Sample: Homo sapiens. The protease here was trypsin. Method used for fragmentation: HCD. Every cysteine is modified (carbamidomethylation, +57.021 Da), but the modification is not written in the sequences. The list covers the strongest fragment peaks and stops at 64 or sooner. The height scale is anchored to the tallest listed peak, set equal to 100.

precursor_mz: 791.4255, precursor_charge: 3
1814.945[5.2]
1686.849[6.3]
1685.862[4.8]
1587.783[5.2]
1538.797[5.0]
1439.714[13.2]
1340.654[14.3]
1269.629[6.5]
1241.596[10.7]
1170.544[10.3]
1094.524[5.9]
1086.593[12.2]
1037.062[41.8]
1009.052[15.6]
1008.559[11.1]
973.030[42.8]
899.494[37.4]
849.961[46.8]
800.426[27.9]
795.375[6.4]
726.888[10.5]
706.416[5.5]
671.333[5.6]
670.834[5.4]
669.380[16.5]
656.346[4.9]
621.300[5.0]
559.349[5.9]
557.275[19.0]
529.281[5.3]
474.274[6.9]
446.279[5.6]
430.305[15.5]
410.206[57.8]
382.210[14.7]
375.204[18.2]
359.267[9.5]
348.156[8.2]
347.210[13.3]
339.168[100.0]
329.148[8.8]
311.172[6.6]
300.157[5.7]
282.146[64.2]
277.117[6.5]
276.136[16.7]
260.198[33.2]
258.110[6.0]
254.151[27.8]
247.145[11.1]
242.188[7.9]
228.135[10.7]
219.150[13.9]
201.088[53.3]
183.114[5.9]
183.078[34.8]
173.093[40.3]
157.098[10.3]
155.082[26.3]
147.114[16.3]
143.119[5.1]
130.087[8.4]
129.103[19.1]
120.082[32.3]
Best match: EAVGAFVVFDISRSSTFEAVLK - 0.99
Modified residues: none
Molecular formula: C109H170N26O33
Precursor mass error: +5.2 ppm
Share of listed intensity explained: 76%
Cleavages seen: 14 of 21
Protein: Ras-related protein Rab-32 (RAB32, Q13637)
Position in protein: 98-119
Neutral mass: 2371.255 Da
Fragment assignments: {"120.082": "imm. F", "129.103": "y1-H2O", "130.087": "y1-NH3", "147.114": "y1", "157.098": "VG internal", "173.093": "a2", "183.078": "b2-H2O", "201.088": "b2", "219.150": "FV-CO internal", "228.135": "AVG internal", "242.188": "y2-H2O", "247.145": "FV internal", "260.198": "y2", "276.136": "GAF internal", "277.117": "FE internal", "282.146": "b3-H2O", "300.157": "b3", "339.168": "b4-H2O", "348.156": "FEA internal", "359.267": "y3", "375.204": "VGAF internal", "410.206": "b5-H2O", "430.305": "y4", "557.275": "b6-H2O", "559.349": "y5", "656.346": "b7-H2O", "669.380": "y12 2+", "706.416": "y6", "726.888": "y13 2+", "800.426": "y14 2+", "849.961": "y15 2+", "899.494": "y16 2+", "973.030": "y17 2+", "1037.062": "y19 2+", "1086.593": "y20 2+"}